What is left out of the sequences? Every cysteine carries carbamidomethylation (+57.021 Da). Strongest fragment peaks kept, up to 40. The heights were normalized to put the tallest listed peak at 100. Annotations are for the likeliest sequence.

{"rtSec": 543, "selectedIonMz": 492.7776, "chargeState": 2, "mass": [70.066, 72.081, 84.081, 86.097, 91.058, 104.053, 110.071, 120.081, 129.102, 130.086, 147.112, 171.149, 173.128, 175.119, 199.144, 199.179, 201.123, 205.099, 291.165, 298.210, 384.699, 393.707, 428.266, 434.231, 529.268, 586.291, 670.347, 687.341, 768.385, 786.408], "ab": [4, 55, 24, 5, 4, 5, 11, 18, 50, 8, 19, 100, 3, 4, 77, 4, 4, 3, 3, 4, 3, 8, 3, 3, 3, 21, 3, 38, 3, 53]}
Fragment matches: 147.11 y1; 291.17 y3; 529.27 y5; 586.29 y6; 687.34 y7; 786.41 y8; 393.71 y8++; 199.14 b2; 298.21 b3; 129.10 y1-H2O; 130.09 y1-NH3; 384.70 y8-H2O++; 434.23 y9-H2O++; 171.15 a2; 173.13 int. VT-CO; 201.12 int. VT; 72.08 immonium V; 84.08 immonium K-NH3; 110.07 immonium H
Leading candidate: VVVTGTHSGK 99%
Mods: none
Chemical formula: C42H73N13O14
Matched intensity: 90%
Cleavages seen: 6 of 9
Neutral mass: 983.541 Da

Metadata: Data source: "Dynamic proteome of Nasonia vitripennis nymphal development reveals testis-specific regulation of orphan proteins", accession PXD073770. Sample from Nasonia vitripennis. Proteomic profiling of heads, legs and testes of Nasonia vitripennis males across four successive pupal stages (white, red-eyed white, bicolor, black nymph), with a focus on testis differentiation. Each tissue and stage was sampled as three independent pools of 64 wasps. Proteins were cut into peptides with trypsin. These spectra were measured on Q Exactive HF.